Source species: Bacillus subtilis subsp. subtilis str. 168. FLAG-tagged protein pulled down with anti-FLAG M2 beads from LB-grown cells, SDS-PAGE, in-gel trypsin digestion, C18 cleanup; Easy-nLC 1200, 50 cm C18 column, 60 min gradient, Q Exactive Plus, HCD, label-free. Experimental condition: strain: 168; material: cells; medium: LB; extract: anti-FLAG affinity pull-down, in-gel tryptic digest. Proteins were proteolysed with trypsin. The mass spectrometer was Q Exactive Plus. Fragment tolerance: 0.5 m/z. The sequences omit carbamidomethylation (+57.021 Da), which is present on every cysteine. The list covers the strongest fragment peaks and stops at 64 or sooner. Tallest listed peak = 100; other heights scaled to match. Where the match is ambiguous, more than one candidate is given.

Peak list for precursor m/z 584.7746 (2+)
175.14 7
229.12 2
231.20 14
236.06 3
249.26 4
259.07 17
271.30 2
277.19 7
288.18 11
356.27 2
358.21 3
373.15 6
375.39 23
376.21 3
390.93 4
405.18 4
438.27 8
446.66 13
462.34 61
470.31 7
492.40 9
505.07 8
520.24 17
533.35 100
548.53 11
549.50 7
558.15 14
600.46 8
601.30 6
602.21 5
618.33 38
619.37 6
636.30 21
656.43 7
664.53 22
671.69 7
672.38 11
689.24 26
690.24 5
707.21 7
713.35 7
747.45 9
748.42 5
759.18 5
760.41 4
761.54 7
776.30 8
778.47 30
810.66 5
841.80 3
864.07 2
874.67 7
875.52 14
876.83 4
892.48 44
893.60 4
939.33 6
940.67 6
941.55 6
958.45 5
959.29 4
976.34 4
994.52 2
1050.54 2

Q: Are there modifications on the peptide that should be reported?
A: Yes, it carries acetylation on the N-terminus.

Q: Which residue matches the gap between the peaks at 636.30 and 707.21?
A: A residue mass of 71.04, that of alanine (A), matches the observed gap of 70.91.

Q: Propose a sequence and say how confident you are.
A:
1. [+42.0106]-SFNNMASSLR (prob. 0.85)

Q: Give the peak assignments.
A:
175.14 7 y1
229.12 2 n/a
231.20 14 n/a
236.06 3 n/a
249.26 4 a2
259.07 17 b2-H2O
271.30 2 y2-NH3
277.19 7 b2
288.18 11 y2
356.27 2 n/a
358.21 3 y3-NH3
373.15 6 b3-H2O
375.39 23 y3
376.21 3 y3 13C
390.93 4 n/a
405.18 4 n/a
438.27 8 n/a
446.66 13 y8 2+
462.34 61 y4
470.31 7 n/a
492.40 9 n/a
505.07 8 n/a
520.24 17 y9 2+
533.35 100 y5
548.53 11 n/a
549.50 7 n/a
558.15 14 n/a
600.46 8 n/a
601.30 6 n/a
602.21 5 n/a
618.33 38 b5-H2O
619.37 6 n/a
636.30 21 b5
656.43 7 n/a
664.53 22 y6
671.69 7 n/a
672.38 11 n/a
689.24 26 b6-H2O
690.24 5 n/a
707.21 7 b6
713.35 7 n/a
747.45 9 n/a
748.42 5 n/a
759.18 5 n/a
760.41 4 n/a
761.54 7 n/a
776.30 8 b7-H2O
778.47 30 y7
810.66 5 n/a
841.80 3 n/a
864.07 2 n/a
874.67 7 n/a
875.52 14 y8-NH3
876.83 4 n/a
892.48 44 y8
893.60 4 y8 13C
939.33 6 n/a
940.67 6 n/a
941.55 6 n/a
958.45 5 n/a
959.29 4 n/a
976.34 4 b9-H2O
994.52 2 b9
1050.54 2 n/a

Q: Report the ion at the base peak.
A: m/z: 533.35 | Ion: y5 | Description: the last 5 residues (ASSLR), charge 1+

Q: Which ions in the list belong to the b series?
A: b2, b5, b6 and b9.

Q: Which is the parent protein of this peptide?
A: Methyl-accepting chemotaxis protein McpA (mcpA, P39214), residues 342 to 351.